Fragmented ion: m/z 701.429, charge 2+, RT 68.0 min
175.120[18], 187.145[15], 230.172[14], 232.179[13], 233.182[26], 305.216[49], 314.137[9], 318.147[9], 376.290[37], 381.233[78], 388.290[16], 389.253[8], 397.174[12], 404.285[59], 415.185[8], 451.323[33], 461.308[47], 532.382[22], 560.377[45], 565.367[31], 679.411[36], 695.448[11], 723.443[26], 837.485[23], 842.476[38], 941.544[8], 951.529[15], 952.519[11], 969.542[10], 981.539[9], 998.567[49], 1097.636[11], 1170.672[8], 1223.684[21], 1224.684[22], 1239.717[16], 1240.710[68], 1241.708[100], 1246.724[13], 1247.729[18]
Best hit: [TMTpro]-VGVYNNK[TMTpro]
Estimated confidence: 99%
PTMs: a TMTpro tag on the N-terminus and a TMTpro tag on K7 | Molecular formula: C51[13C]14H106N12[15N]4O17 | Bond coverage: 6 of 6
Annotation: 305.216 (intact tag), 376.290 (a1), 404.285 (b1), 451.323 (y1), 461.308 (b2), 532.382 (a3), 560.377 (b3), 565.367 (y2), 679.411 (y3), 695.448 (a4), 723.443 (b4), 837.485 (b5), 842.476 (y4), 941.544 (y5), 951.529 (b6), 981.539 (y6-NH3), 998.567 (y6)

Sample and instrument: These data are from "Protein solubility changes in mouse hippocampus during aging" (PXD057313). The sample is from Mus musculus. Hippocampal tissue fractions run on short gels, in-gel trypsin digestion, TMT18-plex labelling, pooled, basic pH RP fractionation, nano C18 90 min gradient LC-MS/MS on Orbitrap Exploris 480, data-dependent HCD. Proteins were cut into peptides with trypsin. Measured on Orbitrap Exploris 480 (HCD).